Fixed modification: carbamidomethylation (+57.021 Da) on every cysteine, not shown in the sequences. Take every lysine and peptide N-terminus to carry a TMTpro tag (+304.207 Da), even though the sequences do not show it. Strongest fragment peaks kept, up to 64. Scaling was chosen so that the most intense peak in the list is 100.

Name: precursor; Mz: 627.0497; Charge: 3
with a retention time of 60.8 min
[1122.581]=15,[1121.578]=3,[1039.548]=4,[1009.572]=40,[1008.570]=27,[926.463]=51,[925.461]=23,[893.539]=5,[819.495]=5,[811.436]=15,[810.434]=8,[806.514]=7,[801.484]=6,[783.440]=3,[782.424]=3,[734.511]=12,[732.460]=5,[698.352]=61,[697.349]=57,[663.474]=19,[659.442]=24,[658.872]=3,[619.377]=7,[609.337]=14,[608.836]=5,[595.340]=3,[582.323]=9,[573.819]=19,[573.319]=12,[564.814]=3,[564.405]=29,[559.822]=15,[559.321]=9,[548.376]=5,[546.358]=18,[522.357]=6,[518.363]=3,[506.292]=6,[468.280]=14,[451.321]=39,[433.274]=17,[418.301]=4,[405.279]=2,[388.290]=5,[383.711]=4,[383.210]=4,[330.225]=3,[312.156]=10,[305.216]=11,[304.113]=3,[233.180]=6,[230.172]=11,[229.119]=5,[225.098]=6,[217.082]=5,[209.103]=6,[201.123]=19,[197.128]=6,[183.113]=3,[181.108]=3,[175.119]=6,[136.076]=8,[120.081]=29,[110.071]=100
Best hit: QLLFSDHAVLK (99%)
Formula: C75[13C]14H145N17[15N]4O22 | Calculated mass: 1878.1224 Da | Share of listed intensity explained: 40% | Bonds covered: 10 of 10 | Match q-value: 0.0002 | Source protein: Vezatin (VEZT, Q9HBM0) | Taxon: Homo sapiens | Precursor neutral mass: 1878.127 Da | Order taken from the database: none
Ions assigned: 110.071 is imm H | 120.081 is imm F | 305.216 is intact tag | 405.279 is a1 | 433.274 is b1 | 451.321 is y1 | 518.363 is a2 | 546.358 is b2 | 564.405 is y2 | 573.319 is b7++ | 608.836 is b8++ | 659.442 is b3 | 663.474 is y3 | 734.511 is y4 | 806.514 is b4 | 893.539 is b5 | 1008.570 is b6

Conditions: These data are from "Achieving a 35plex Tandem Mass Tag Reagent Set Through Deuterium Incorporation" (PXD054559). Derived from Homo sapiens. Sample conditions: material: cells. Proteins were digested with trypsin. Fragmentation technique: HCD.